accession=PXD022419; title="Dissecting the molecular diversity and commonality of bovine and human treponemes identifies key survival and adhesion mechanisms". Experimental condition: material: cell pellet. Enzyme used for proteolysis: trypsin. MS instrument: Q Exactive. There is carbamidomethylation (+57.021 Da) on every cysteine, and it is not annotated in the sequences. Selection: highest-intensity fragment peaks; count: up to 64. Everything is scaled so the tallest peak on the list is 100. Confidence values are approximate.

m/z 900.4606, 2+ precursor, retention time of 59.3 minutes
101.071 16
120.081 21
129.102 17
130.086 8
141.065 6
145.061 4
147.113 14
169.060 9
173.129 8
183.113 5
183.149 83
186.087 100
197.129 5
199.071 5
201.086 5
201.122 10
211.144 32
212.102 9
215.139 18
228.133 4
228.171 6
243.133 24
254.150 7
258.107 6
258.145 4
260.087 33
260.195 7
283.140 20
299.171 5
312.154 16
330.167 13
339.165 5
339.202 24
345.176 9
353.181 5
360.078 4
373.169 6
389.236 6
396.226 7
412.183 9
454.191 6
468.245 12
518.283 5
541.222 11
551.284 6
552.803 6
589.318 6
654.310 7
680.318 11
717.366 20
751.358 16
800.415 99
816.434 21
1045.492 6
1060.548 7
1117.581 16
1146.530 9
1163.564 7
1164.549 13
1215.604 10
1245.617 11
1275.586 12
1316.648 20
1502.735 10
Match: ANLPIQESFPNAEELK - confident, 99%
Error: -1.9 ppm | Matched intensity: 44% | Neutral mass: 1798.907 Da | Order not fixed by the main ion series: A1-N2, I5-Q6, E7-F9, P10-N11
Labelled peaks:
186.087  b2
800.415  y7
339.202  internal-PIQ
120.081  immonium F
283.140  internal-PNA
129.102  y1-18
101.071  immonium Q
147.113  y1
468.245  internal-PIQE
541.222  internal-PNAEE
1146.530  y10-17
412.183  internal-PNAE
169.060  b2-17
130.086  y1-17
654.310  internal-PNAEEL
260.195  y2
1163.564  y10
396.226  b4
589.318  y5
389.236  y3
299.171  b3
518.283  y4
Probably mixed in: SGDIITAVNDVPVTNMR/2 at m/z 901.46, with b2 145.061, b3 260.087, b4 373.169, y6 717.366, y7 816.434